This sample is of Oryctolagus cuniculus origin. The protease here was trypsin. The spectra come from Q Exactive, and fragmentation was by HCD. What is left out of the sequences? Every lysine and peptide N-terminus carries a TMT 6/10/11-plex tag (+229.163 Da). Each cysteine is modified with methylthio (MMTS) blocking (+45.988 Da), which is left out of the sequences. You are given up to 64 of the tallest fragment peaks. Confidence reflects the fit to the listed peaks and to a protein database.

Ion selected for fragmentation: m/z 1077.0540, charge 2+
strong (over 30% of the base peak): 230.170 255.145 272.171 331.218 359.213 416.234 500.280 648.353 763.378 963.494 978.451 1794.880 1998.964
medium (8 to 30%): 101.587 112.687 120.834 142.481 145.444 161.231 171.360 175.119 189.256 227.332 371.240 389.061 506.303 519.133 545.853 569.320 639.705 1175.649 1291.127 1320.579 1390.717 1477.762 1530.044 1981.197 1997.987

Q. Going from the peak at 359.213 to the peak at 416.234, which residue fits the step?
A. A difference of 57.021 is observed; it matches glycine (G), residue mass 57.021.

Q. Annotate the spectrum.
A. tag ion = 230.170, b1 = 359.213, y2 = 272.171, a1 = 331.218, y2-NH3 = 255.145, b2 = 416.234, b5 = 763.378, y16 = 1794.880, b7 = 963.494, y8 = 978.451, y4 = 500.280, y12 = 1390.717, b9 = 1175.649, y13 = 1477.762, y1 = 175.119, y3 = 371.240

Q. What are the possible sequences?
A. EGPYSISVLYGEEEVPR, 0.99

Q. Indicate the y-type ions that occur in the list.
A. y1, y2, y3, y4, y8, y12, y13 and y16.

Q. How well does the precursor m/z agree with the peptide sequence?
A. The expected m/z is 1077.0518, making the error +2.0 ppm.

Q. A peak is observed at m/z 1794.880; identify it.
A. The identity of the m/z 1794.880 peak is y16: the last 16 residues (GPYSISVLYGEEEVPR), charge 1+.